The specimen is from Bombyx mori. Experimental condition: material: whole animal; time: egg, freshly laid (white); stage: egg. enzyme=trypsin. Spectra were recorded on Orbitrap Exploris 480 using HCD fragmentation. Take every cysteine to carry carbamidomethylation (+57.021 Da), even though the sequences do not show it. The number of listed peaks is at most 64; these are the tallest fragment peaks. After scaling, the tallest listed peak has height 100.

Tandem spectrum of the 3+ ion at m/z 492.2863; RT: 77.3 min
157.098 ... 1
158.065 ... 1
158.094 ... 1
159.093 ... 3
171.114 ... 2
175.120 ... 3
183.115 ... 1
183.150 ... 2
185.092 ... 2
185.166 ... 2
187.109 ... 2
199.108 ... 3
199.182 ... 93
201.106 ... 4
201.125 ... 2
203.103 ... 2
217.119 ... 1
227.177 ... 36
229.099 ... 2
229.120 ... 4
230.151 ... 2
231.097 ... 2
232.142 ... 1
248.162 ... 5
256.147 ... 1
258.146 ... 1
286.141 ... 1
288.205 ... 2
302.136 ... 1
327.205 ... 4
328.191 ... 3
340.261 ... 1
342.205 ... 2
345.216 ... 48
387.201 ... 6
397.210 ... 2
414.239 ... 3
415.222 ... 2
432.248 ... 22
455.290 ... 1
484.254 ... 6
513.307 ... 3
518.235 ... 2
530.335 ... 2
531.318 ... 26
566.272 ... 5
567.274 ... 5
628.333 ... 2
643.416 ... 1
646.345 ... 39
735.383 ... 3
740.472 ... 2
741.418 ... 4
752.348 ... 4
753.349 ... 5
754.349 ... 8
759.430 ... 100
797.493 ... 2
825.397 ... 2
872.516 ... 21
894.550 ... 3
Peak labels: 158.094 [y1-NH3] | 175.120 [y1] | 288.205 [y2] | 387.201 [b3] | 484.254 [b4] | 513.307 [y4-NH3] | 530.335 [y4] | 643.416 [y5] | 735.383 [b7] | 740.472 [y6] | 797.493 [y7] | 894.550 [y8]
Match: RTEPPPGPILELR
Certainty: high
PTMs: none
Elemental formula: C66H111N19O19
Matched intensity: 6%
Bonds covered: 9 of 12
Measured neutral mass: 1473.837 Da
Stretches of unproven order: R1-E3, L10-E11